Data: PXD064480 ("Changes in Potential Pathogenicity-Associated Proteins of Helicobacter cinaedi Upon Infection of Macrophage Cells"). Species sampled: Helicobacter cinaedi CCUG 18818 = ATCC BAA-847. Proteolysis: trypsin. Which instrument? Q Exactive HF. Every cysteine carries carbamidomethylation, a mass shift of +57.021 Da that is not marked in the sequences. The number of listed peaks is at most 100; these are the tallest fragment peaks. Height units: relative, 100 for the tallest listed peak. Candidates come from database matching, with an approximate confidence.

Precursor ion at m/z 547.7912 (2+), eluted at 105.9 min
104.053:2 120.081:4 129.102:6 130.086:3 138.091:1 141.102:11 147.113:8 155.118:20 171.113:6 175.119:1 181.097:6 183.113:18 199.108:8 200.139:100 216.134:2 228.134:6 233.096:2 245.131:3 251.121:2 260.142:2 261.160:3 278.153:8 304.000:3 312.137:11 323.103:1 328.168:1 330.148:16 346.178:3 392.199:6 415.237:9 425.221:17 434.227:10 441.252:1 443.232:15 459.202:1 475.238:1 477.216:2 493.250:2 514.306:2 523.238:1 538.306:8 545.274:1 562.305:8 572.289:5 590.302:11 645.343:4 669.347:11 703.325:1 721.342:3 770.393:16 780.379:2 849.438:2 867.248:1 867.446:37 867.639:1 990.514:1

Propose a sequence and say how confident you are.
NIPTMLFMK
Assignment confidence: 99%

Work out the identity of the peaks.
y(1) (147.113), y(2) (278.153), y(3) (425.221), y(4) (538.306), y(5) (669.347), y(6) (770.393), y(7) (867.446), y(7)(2+) (434.227), b(2) (228.134), y(1)-H2O (129.102), y(1)-NH3 (130.086), y(2)-H2O (260.142), y(7)-H2O (849.438), a(2) (200.139), internal PT-CO (171.113), internal PT-H2O (181.097), internal PT (199.108), internal TM (233.096), internal ML (245.131), internal LF (261.160), internal PTM-H2O (312.137), internal TML-H2O (328.168), internal PTM (330.148), internal TML (346.178), internal MLF (392.199), internal IPTM (443.232), internal TMLF (493.250), internal MLFM (523.238), internal PTMLF (590.302), internal PTMLFM (721.342), imm M (104.053), imm F (120.081)

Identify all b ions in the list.
b2.